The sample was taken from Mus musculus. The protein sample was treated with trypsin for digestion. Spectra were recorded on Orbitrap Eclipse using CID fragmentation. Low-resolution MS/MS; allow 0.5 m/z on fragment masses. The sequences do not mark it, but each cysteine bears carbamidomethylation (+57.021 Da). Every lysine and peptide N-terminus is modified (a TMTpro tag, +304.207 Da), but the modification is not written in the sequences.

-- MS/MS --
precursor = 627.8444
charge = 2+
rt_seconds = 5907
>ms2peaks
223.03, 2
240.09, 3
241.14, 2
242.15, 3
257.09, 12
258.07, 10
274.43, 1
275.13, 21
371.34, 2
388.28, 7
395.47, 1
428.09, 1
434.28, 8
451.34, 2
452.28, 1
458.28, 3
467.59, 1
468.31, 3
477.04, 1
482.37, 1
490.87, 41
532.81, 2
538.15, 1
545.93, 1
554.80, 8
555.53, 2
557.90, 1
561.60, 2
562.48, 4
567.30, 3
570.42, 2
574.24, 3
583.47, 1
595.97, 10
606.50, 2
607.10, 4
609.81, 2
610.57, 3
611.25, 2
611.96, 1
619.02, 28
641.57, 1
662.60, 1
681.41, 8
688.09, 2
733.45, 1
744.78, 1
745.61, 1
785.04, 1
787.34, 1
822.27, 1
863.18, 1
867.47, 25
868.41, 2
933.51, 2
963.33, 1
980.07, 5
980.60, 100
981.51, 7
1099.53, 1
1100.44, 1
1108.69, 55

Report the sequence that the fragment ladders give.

The precursor sits at m/z 627.8444 with charge 2+, so the neutral mass is 1253.674 Da.

The y ions, taken from the C-terminus, build up from water plus a proton (19.018):
y2 275.13: +256.11 = perhaps Q + Q
y3 388.28: +113.15 = L/I
y4 574.24: +185.96 = W
How far from the last y ion to MH+? 680.44 = a stretch of undetermined residues

The b series goes from the N-terminus, and its starting value is a proton (1.007):
b1 468.31: +467.30 = Y with the terminal +304.21
b2 567.30: +98.99 = V
b3 681.41: +114.11 = N
b4 867.47: +186.06 = W
b5 980.60: +113.13 = L/I
b6 1108.69: +128.09 = Q
Step from the last b ion to MH+ less water: 127.98 = Q

The match is YVNWIQQ (calculated mass 1253.673 Da). Note that the steps do not separate L from I.

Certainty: 0.99
Peaks accounted for: y2 (275.13) | y3 (388.28) | y4 (574.24) | b1 (468.31) | b2 (567.30) | b3 (681.41) | b4 (867.47) | b5 (980.60) | b6 (1108.69) | y2-H2O (257.09) | parent-H2O²⁺ (619.02) | b4 M+1 (868.41) | b5 M+1 (981.51)